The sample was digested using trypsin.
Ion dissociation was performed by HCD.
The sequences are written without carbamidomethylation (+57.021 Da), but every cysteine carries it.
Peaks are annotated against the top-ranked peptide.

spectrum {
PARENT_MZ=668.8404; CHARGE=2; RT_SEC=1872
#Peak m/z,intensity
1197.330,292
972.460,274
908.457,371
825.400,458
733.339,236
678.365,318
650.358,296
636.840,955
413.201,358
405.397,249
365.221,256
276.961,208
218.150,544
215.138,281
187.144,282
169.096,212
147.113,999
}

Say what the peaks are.
147.113 is y1 +K; 218.150 is y2 +A; 365.221 is y3 +F; 678.365 is b6; 825.400 is b7 +M[Oxidation]; 413.201 is b7++; 972.460 is b8 +F; 636.840 is precursor-CH4SO++

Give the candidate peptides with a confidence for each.
RSLSAYM[Oxidation]FFAK - 99%

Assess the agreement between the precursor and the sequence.
Since the calculated m/z is 668.8395, the error works out to +1.3 ppm.

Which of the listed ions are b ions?
b6, b7 and b8.

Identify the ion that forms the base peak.
m/z 147.113 is assigned as y1, that is, the last residue (K), charge 1+.